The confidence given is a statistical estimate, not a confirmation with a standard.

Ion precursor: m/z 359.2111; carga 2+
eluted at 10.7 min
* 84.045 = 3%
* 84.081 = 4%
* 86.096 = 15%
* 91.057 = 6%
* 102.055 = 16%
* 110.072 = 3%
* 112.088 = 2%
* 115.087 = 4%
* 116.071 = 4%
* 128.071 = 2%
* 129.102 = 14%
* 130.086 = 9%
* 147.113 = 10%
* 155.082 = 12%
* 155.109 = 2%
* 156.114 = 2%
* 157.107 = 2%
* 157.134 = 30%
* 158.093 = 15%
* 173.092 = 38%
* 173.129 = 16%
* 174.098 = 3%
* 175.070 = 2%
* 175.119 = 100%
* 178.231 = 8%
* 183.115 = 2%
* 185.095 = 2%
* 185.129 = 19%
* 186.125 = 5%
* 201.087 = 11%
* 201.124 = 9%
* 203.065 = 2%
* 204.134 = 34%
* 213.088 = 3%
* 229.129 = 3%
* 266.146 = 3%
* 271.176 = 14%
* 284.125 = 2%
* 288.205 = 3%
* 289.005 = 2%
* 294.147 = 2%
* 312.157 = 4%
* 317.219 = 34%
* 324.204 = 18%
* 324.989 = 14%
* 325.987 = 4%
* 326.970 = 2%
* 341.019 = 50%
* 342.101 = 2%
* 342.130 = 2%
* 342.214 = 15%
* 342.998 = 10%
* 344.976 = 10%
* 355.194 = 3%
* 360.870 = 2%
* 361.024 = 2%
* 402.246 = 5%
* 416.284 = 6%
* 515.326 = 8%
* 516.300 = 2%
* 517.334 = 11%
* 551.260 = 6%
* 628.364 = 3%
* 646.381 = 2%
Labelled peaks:
* 147.113 = y1 +K
* 204.134 = y2 +G
* 317.219 = y3 +L
* 416.284 = y4 +V
* 517.334 = y5 +T
* 646.381 = y6 +E
* 201.087 = b2 +AE
* 129.102 = y1-18
* 130.086 = y1-17
* 186.125 = y2-18
* 628.364 = y6-18
* 284.125 = b3-18
* 173.092 = a2
* 84.045 = Imm-E-18
* 84.081 = Imm-K-17
* 86.096 = Imm-L/I
* 102.055 = Imm-E
* 174.098 = a2+i
Top candidate: AETVLGK (high)
Mods: none
Formula: C31H56N8O11
Theoretical neutral mass: 716.4069 Da
Error: +1.1 ppm
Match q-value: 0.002
Neutral mass: 716.408 Da
Residues the ladder does not order: none

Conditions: The sample material stems from Pyropia haitanensis. Freeze-dried thalli lysed in SDT buffer, acetone-precipitated, trypsin-digested, desalted; peptides fractionated and analysed by nano-LC (Easy-nLC 1200, PepMap C18) MS/MS on an Orbitrap Fusion Lumos; label-free quantification. Conditions of this sample: material: thalli; treatment: desiccation to 5% relative water content. The digesting enzyme was trypsin. Acquisition details: instrument Orbitrap Fusion Lumos, fragmentation HCD.